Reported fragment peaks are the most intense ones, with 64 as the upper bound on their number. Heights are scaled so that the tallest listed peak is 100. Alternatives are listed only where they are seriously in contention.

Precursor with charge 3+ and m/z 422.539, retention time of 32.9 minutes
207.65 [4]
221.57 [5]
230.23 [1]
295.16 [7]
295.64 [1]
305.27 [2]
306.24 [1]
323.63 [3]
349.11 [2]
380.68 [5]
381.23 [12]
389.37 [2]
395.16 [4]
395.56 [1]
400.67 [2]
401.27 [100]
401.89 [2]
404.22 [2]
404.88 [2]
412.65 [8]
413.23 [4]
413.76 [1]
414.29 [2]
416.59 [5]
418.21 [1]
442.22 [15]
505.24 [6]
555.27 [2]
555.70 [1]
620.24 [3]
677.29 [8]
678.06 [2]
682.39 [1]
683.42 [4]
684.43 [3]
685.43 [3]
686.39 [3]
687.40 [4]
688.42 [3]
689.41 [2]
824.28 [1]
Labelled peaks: y4 = 505.24, y5 = 620.24, y6 = 677.29, y7++ = 412.65, b1 = 442.22, b1++ = 221.57, b2++ = 295.16, b3++ = 323.63, b4++ = 381.23, y3-NH3 = 401.27
Ranking:
- [TMTpro]-HM[Oxidation]GDSGWR (confident)
PTMs: a TMTpro tag on the N-terminus and oxidation on M2; Intensity explained: 70%; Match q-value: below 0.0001; Protein's organism: Streptomyces formicae; Measured neutral mass: 1264.595 Da; Order not fixed by the main ion series: S5-R8

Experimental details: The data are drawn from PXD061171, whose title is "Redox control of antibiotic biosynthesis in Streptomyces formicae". Sample species: Streptomyces formicae. Conditions of this sample: material: whole-cell biomass; medium: SFM agar; time: 5 days growth. The peptides result from digestion with trypsin. Acquisition: CID on Orbitrap Eclipse. Fragment tolerance: 0.5 m/z.